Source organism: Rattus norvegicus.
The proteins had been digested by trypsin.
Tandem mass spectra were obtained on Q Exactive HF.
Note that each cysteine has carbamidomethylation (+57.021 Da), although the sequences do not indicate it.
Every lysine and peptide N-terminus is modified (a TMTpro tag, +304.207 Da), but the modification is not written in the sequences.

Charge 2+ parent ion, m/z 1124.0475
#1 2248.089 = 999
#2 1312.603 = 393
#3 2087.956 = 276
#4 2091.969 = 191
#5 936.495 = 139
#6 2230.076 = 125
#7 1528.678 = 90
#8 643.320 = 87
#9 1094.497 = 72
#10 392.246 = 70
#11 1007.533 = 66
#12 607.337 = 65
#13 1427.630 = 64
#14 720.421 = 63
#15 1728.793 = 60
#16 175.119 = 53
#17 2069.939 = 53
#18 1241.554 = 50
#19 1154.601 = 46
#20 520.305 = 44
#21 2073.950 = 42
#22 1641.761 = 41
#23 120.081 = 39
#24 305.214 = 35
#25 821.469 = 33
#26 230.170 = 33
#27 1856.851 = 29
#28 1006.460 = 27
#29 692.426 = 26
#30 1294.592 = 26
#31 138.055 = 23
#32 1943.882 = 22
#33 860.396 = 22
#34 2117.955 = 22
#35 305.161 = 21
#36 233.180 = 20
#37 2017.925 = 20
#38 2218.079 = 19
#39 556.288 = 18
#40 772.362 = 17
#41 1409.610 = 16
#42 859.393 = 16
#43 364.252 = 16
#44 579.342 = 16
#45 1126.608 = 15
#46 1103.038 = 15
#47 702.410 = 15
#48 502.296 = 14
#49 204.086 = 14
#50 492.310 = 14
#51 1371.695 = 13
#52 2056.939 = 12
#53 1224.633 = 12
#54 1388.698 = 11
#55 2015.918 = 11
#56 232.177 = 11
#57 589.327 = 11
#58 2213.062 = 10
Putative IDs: {"SQSLTN[Deamidated]AFSFSESSFFR": 0.99}
Modifications: deamidation on N6
Mass error: -0.5 ppm
Intensity explained: 26%
Backbone bonds with an ion: 14 of 16
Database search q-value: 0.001
Protein's organism: Rattus norvegicus
Precursor neutral mass: 2246.080 Da
Stretches of unproven order: S14-F16
Peak identities:
ion	m/z
F immonium	120.081
y1	175.119
y2-17	305.161
cleaved tag	305.214
a1	364.252
b1	392.246
a2	492.310
b2-18	502.296
b2	520.305
y4	556.288
a3	579.342
b3-18	589.327
b3	607.337
y5	643.320
a4	692.426
b4-18	702.410
b4	720.421
y6	772.362
b5	821.469
y7	859.393
b6	936.495
y8	1006.460
b7	1007.533
a8	1126.608
b8	1154.601
b10	1388.698
y12-17	1409.610